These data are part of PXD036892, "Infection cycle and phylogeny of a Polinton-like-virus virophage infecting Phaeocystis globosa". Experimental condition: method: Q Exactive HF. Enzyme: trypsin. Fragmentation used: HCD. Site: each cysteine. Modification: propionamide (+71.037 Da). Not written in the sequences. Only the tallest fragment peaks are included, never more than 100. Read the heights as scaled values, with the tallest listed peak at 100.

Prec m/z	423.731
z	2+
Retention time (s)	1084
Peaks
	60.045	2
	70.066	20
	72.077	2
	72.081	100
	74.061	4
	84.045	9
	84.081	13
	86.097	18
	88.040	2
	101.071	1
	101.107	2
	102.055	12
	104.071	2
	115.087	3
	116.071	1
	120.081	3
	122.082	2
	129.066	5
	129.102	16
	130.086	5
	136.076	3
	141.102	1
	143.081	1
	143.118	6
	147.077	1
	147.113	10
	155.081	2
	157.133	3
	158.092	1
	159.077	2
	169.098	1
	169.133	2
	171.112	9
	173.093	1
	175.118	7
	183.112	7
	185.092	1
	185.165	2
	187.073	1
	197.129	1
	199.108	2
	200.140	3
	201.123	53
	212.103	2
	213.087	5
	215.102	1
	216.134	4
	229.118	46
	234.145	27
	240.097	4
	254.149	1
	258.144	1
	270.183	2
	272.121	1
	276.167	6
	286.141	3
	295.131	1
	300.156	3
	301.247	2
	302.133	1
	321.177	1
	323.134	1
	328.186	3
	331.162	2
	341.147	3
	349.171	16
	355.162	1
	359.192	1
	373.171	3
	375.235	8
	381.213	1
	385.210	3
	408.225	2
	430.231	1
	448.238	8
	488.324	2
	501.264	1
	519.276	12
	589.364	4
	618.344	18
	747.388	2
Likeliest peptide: VEVAVDSK (confidence 99%)
Monoisotopic mass: 845.4494 Da
Source protein: Small ribosomal subunit protein eS1 (PANT1444_LOCUS15629, A0A7S0HQA3)
Position in protein: 244-251
Neutral mass: 845.447 Da
Stretches of unproven order: none
Fragment assignments: 72.081 -> imm V; 201.123 -> a2; 229.118 -> b2; 234.145 -> y2; 618.344 -> y6; 349.171 -> y3; 129.102 -> y1-H2O; 84.081 -> imm K-NH3; 102.055 -> imm E; 519.276 -> y5; 147.113 -> y1; 171.112 -> internal-VA; 84.045 -> imm E-H2O; 448.238 -> y4; 143.118 -> internal-VA-CO; 130.086 -> y1-NH3; 216.134 -> y2-H2O; 300.156 -> internal-EVA; 286.141 -> internal-AVD; 328.186 -> b3; 373.171 -> internal-AVDS; 385.210 -> internal-VAVD; 331.162 -> y3-H2O; 270.183 -> internal-VAV; 747.388 -> y7; 88.040 -> imm D; 60.045 -> imm S; 101.107 -> imm K; 501.264 -> y5-H2O; 381.213 -> b4-H2O; 430.231 -> y4-H2O; 302.133 -> internal-VDS; 215.102 -> internal-VD